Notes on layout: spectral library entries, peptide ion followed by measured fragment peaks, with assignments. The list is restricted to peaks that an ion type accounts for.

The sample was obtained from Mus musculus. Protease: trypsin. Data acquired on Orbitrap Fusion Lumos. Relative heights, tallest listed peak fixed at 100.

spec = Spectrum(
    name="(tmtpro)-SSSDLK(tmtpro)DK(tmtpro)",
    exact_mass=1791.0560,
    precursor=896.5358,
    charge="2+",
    peaks=[
    (305.214, 44, "cleaved tag"),
    (392.246, 24, "b1+"),
    (451.319, 88, "y1+"),
    (479.279, 10, "b2+"),
    (548.333, 8, "y2-H2O+"),
    (556.368, 24, "y4++"),
    (566.346, 29, "y2+"),
    (661.416, 11, "internal DLK(tmtpro)"),
    (681.336, 53, "b4+"),
    (700.914, 11, "y7++"),
    (794.418, 20, "b5+"),
    (998.646, 20, "y3+"),
    (1111.729, 40, "y4+"),
    (1226.728, 34, "b6+"),
    (1341.750, 100, "b7+")
]
)
Conf.: firm